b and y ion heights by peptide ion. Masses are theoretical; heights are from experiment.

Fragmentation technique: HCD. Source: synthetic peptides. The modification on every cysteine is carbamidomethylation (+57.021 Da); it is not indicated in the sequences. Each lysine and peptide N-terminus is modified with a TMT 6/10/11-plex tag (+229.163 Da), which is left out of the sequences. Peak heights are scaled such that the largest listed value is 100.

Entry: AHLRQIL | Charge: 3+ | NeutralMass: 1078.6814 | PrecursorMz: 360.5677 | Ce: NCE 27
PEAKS
(132.102 24%) "y1"
(219.637 16%) "b2++"
(245.186 2%) "y2"
(276.179 1%) "b3++"
(301.207 11%) "b1"
(354.229 46%) "b4++"
(418.259 100%) "b5++"
(438.266 18%) "b2"
(474.801 45%) "b6++"
(529.346 13%) "y4"
(551.350 2%) "b3"
(642.430 13%) "y5"

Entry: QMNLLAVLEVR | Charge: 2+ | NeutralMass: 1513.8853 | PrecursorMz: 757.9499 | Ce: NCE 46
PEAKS
(175.119 100%) "y1"
(274.187 88%) "y2"
(358.229 65%) "b1"
(403.230 5%) "y3"
(489.269 20%) "b2"
(516.314 10%) "y4"
(603.312 85%) "b3"
(615.382 4%) "y5"
(686.420 25%) "y6"
(716.396 85%) "b4"
(829.480 40%) "b5"
(900.517 46%) "b6"
(912.588 7%) "y8"
(999.586 15%) "b7"
(1026.631 5%) "y9"
(1157.671 8%) "y10"

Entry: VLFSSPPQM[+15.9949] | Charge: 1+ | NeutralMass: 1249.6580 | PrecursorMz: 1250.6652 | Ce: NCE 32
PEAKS
(294.112 2%) "y2"
(329.239 30%) "b1"
(391.165 14%) "y3"
(442.323 44%) "b2"
(488.217 100%) "y4"
(575.249 6%) "y5"
(589.391 51%) "b3"
(676.423 62%) "b4"
(763.455 86%) "b5"
(860.508 2%) "b6"
(1085.619 7%) "b8"

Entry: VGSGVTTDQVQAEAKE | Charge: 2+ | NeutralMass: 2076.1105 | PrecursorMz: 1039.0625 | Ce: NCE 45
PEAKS
(329.239 100%) "b1"
(386.260 64%) "b2"
(473.292 54%) "b3"
(505.318 40%) "y2"
(530.314 94%) "b4"
(576.355 45%) "y3"
(629.382 60%) "b5"
(705.398 16%) "y4"
(730.430 22%) "b6"
(776.435 16%) "y5"
(831.477 7%) "b7"
(904.494 7%) "y6"
(946.504 56%) "b8"
(1003.562 4%) "y7"
(1074.563 23%) "b9"
(1131.621 3%) "y8"
(1173.631 5%) "b10"
(1301.690 3%) "b11"

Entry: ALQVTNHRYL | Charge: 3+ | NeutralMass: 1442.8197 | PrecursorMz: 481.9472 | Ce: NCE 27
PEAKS
(132.102 3%) "y1"
(294.666 14%) "y4++"
(295.165 8%) "y2"
(301.207 7%) "b1"
(351.688 12%) "y5++"
(402.212 27%) "y6++"
(414.291 34%) "b2"
(451.266 16%) "y3"
(451.746 8%) "y7++"
(497.288 2%) "b7++"
(515.775 1%) "y8++"
(542.350 100%) "b3"
(575.338 11%) "b8++"
(588.325 29%) "y4"
(641.418 41%) "b4"
(656.870 4%) "b9++"
(702.368 57%) "y5"
(742.466 9%) "b5"
(803.416 56%) "y6"
(856.509 5%) "b6"
(902.484 12%) "y7"

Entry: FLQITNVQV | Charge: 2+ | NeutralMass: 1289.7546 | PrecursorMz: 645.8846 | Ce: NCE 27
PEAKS
(118.086 2%) "y1"
(246.145 73%) "y2"
(345.213 13%) "y3"
(377.239 5%) "b1"
(459.256 3%) "y4"
(490.323 11%) "b2"
(560.304 3%) "y5"
(618.381 61%) "b3"
(731.465 73%) "b4"
(832.513 37%) "b5"
(946.556 100%) "b6"
(1045.624 91%) "b7"
(1173.683 2%) "b8"

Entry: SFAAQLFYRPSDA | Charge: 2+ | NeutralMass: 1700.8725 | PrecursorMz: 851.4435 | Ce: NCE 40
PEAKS
(292.114 7%) "y3"
(317.202 68%) "b1"
(389.167 48%) "y4"
(464.271 45%) "b2"
(535.308 59%) "b3"
(545.268 9%) "y5"
(606.345 56%) "b4"
(657.364 9%) "b9++"
(708.331 5%) "y6"
(734.403 100%) "b5"
(806.920 8%) "b12++"
(847.488 48%) "b6"
(855.400 8%) "y7"
(968.484 9%) "y8"
(994.556 19%) "b7"
(1096.542 11%) "y9"
(1157.619 7%) "b8"
(1167.579 12%) "y10"
(1238.616 9%) "y11"
(1385.685 11%) "y12"